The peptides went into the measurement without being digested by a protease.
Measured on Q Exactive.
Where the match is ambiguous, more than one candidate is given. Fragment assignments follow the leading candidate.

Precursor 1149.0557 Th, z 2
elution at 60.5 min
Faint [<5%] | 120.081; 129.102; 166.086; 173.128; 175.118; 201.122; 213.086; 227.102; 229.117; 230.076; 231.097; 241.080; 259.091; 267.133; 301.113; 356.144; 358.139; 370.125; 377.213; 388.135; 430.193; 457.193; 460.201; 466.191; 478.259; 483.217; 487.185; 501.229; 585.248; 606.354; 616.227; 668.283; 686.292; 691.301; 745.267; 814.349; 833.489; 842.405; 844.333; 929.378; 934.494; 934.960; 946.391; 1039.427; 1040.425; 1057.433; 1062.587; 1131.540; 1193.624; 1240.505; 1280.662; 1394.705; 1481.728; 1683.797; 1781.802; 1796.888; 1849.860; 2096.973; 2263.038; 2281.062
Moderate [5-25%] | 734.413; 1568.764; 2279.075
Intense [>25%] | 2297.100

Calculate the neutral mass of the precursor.
It is 2296.097 Da, since (m/z − 1.00728) × 2 gives that value.

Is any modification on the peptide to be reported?
No, nothing to report.

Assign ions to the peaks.
175.118 y1 +R
377.213 y3 +TT
478.259 y4 +T
606.354 y5 +K
734.413 y6 +Q
833.489 y7 +V
1062.587 y9 +QT
1193.624 y10 +M
1280.662 y11 +S
1394.705 y12 +N
1481.728 y13 +S
1568.764 y14 +S
1683.797 y15 +D
842.405 y15²⁺
1796.888 y16 +L
2096.973 y19 +NDA
201.122 b2 +SL
430.193 b4 +ND
501.229 b5 +A
483.217 b5-H2O
173.128 a2
2297.100 precursor
301.113 int NDA

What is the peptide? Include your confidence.
SLNDALDSSNSMQTVQKTTTR, confident, 99%